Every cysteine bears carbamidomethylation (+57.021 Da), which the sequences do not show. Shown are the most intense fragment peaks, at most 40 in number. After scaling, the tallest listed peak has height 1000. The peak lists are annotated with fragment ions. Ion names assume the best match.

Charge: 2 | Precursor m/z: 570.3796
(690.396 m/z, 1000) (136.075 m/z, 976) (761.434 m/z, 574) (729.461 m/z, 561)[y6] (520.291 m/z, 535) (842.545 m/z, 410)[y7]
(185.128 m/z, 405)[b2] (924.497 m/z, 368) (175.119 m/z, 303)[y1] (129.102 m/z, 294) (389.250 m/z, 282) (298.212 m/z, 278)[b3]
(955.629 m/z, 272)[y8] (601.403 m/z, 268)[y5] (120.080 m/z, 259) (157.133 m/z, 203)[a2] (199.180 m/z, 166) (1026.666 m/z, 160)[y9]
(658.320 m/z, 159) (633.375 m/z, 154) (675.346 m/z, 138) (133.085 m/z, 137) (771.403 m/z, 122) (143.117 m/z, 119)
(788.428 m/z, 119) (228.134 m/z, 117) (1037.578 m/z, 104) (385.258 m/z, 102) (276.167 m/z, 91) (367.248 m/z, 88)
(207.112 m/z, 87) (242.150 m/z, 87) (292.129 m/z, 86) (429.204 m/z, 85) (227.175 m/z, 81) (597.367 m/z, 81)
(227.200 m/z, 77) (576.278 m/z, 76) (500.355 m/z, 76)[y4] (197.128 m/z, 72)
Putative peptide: IALLQTLLVR
ID confidence: firm
Modifications: none | Mass error: +0.8 ppm | Measured neutral mass: 1138.745 Da

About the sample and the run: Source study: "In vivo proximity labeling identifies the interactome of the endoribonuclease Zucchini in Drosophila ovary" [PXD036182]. Taxon: Drosophila melanogaster. Sample details: material: ovary; genotype: transgenic Zucchini-TurboID; treatment: bait: Zucchini-TurboID; extract: streptavidin-enriched biotinylated peptides. Digestion of the proteins employed trypsin. Data were collected with HCD fragmentation on Orbitrap Eclipse.